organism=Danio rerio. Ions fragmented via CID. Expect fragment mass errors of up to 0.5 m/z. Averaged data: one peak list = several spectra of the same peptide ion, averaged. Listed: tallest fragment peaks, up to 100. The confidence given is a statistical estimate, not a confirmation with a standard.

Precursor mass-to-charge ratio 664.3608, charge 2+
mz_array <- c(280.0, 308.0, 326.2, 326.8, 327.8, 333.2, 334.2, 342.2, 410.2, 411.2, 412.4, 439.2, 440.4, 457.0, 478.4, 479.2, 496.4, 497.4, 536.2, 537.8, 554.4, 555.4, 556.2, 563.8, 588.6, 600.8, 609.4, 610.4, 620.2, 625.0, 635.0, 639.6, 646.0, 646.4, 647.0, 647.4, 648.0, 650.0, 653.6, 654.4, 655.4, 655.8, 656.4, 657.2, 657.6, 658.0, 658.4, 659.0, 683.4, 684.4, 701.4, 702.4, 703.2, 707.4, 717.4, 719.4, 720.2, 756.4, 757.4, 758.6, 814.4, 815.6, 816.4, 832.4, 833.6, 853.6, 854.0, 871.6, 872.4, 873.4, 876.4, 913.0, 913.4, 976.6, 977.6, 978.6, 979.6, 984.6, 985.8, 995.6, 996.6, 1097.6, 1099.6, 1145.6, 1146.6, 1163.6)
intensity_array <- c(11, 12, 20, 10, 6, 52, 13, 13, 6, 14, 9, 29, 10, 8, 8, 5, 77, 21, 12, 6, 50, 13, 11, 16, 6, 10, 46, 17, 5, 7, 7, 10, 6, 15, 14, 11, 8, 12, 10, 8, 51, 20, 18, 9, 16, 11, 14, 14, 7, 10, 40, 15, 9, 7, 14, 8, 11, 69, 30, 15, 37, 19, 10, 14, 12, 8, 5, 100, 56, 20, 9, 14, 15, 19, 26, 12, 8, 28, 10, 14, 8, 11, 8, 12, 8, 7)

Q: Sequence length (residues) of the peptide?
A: Number of residues: 11.

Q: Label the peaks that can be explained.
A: 333.2 [y3 +SVK]; 496.4 [y4 +Y]; 609.4 [y5 +L]; 756.4 [y6 +F]; 871.6 [y7 +D]; 984.6 [y8 +L]; 1097.6 [y9 +L]; 719.4 [b6]; 832.4 [b7 +L]; 995.6 [b8 +Y]; 326.2 [b3-H2O]; 439.2 [b4-H2O]; 554.4 [b5-H2O]; 701.4 [b6-H2O]; 814.4 [b7-H2O]; 977.6 [b8-H2O]; 1163.6 [b10-H2O]; 655.4 [precursor-H2O++]; 440.4 [b4-H2O 13C]; 497.4 [y4 13C]; 555.4 [b5-H2O 13C]; 610.4 [y5 13C]; 702.4 [b6-H2O 13C]; 757.4 [y6 13C]; 815.6 [b7-H2O 13C]; 872.4 [y7 13C]; 978.6 [b8-H2O 13C]; 996.6 [b8 13C]

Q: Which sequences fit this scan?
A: ETLLDFLYSVK
Match probability: 99%

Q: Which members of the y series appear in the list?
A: y3, y4, y5, y6, y7, y8 and y9.

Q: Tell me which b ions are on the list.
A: b6, b7 and b8.

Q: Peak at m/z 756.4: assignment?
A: m/z 756.4 = y6; the last 6 residues (FLYSVK), charge 1+.